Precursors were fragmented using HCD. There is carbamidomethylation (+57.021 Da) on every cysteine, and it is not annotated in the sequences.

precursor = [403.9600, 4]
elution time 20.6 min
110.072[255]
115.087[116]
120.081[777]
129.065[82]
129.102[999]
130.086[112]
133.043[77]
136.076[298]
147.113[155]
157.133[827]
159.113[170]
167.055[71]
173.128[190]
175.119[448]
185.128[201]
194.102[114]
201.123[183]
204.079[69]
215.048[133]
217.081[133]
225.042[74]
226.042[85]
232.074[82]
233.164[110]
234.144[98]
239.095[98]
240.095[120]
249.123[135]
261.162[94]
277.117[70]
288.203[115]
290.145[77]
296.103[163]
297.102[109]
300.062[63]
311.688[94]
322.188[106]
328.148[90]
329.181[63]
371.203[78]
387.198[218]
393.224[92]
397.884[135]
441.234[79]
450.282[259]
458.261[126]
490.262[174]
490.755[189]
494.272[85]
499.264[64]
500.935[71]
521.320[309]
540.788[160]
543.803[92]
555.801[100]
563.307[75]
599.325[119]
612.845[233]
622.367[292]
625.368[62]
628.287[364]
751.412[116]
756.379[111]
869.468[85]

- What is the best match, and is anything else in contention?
  AIACSLQIKPCHSK (prob. 90%)

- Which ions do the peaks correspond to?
  * 110.072 = imm(H)
* 129.102 = y1-H2O
* 130.086 = y1-NH3
* 133.043 = imm(C(cam))
* 147.113 = y1
* 157.133 = a2
* 185.128 = b2
* 234.144 = y2
* 329.181 = int. SLQ
* 371.203 = y3
* 490.262 = y8-H2O++
* 490.755 = y8-NH3++
* 499.264 = y8++
* 555.801 = y9++
* 599.325 = y10++
* 628.287 = y5
* 756.379 = y6
* 869.468 = y7